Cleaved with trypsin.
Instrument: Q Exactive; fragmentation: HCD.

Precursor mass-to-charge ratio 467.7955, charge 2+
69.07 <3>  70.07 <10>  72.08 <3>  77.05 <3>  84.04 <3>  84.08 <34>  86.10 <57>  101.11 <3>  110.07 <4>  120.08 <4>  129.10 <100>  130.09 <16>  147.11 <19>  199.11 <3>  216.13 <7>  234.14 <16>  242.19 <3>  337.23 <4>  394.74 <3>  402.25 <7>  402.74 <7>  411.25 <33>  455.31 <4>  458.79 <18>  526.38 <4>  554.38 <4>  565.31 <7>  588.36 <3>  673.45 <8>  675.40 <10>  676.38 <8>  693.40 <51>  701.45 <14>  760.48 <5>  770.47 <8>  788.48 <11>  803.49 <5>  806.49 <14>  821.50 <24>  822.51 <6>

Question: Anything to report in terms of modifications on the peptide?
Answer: Modifications to report: none.

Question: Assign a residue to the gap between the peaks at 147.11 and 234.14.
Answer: Peak-to-peak difference 87.03; matches serine (S), residue mass 87.03.

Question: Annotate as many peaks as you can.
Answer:
  129.10 y1-H2O
  86.10 L/I immonium
  693.40 y6
  84.08 K-NH3 immonium
  411.25 y7^2
  821.50 y7
  147.11 y1
  458.79 prec-H2O^2
  130.09 y1-NH3
  234.14 y2
  701.45 b6
  788.48 b7
  675.40 y6-H2O
  770.47 b7-H2O
  676.38 y6-NH3
  673.45 a6
  402.25 y7-H2O^2
  402.74 y7-NH3^2
  216.13 y2-H2O
  760.48 a7
  803.49 y7-H2O
  526.38 a5
  554.38 b5
  455.31 b4
  120.08 F immonium
  101.11 K immonium
  242.19 b2
  394.74 b7^2
  72.08 V immonium

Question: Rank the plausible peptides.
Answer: IKGRVFSK (very strong, 99%)

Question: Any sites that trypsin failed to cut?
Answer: missed=2; after K2 and R4.

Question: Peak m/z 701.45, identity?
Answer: The signal at m/z 701.45 is annotated b6: the first 6 residues (IKGRVF), charge 1+.